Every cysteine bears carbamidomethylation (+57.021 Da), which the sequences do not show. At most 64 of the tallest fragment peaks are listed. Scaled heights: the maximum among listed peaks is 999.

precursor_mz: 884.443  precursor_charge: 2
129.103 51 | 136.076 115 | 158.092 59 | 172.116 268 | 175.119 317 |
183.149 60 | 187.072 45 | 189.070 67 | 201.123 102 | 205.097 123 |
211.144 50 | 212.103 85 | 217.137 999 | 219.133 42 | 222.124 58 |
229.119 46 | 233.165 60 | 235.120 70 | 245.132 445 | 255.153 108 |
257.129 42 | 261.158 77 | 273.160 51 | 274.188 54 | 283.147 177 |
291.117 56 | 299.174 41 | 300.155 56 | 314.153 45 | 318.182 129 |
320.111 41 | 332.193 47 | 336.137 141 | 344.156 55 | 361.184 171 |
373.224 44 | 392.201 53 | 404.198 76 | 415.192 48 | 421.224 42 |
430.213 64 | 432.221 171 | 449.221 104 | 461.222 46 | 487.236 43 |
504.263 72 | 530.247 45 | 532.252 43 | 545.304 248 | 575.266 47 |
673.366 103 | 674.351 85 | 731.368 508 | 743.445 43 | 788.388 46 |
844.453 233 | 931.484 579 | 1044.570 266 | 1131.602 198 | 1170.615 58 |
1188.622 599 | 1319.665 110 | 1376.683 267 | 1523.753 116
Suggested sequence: MLFGMGSLSLGELAGER, 0.99
Observed mass: 1766.871 Da
Fragment matches: 158.092: y1-NH3, 175.119: y1, 187.072: internal GE, 189.070: internal GM, 201.123: internal SL, 205.097: internal FG, 217.137: a2, 233.165: internal LF-CO, 245.132: b2, 261.158: internal LF, 300.155: internal LGE, 318.182: internal LFG, 336.137: internal FGM, 344.156: y3-NH3, 361.184: y3, 392.201: b3, 415.192: y4-NH3, 421.224: a4, 432.221: y4, 449.221: b4, 545.304: y5, 674.351: y6, 731.368: y7, 844.453: y8, 931.484: y9, 1044.570: y10, 1131.602: y11, 1170.615: y12-H2O, 1188.622: y12, 1319.665: y13, 1376.683: y14, 1523.753: y15

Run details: The peptides result from digestion with trypsin. Spectra were acquired by HCD fragmentation; the instrument was Q Exactive.